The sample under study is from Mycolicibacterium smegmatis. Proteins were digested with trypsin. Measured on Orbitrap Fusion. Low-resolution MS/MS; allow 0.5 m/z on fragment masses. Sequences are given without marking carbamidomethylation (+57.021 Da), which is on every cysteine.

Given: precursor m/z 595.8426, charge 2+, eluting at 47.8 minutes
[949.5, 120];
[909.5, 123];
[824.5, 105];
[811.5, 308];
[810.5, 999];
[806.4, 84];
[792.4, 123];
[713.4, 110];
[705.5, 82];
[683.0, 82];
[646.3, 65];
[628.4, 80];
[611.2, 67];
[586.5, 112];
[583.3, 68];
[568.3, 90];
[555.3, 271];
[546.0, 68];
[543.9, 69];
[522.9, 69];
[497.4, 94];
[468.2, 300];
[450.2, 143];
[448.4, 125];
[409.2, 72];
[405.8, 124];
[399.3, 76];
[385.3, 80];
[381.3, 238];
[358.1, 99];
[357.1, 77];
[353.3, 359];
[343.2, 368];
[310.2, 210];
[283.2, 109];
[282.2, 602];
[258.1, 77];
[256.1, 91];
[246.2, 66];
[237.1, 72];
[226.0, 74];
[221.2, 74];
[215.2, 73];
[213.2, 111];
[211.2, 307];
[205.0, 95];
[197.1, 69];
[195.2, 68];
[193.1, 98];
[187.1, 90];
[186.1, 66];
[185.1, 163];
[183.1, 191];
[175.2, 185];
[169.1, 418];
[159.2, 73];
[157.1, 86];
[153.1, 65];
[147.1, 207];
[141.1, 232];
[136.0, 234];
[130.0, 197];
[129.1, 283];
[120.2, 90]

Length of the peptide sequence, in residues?
Number of residues: 12.

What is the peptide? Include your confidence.
1) APLVPGTPDPVK: 0.99

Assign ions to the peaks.
y1-H2O = 129.1 | a2 = 141.1 | y1 = 147.1 | b2 = 169.1 | y2 = 246.2 | b3 = 282.2 | y3 = 343.2 | a4 = 353.3 | y7^2+ = 357.1 | b4 = 381.3 | y8^2+ = 405.8 | y5 = 555.3 | a8 = 705.5 | y7 = 713.4 | y8 = 810.5 | y8 isotope = 811.5 | y9 = 909.5

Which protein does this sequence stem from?
Biotin-dependent acyl-coenzyme A carboxylase alpha3 subunit (accA3, I7G6G9), residues 135 to 146.

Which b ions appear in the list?
b2, b3 and b4.

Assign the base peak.
m/z: 810.5 | Ion: y8 | Description: the last 8 residues (PGTPDPVK), charge 1+

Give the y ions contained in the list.
y1, y2, y3, y5, y7, y8 and y9.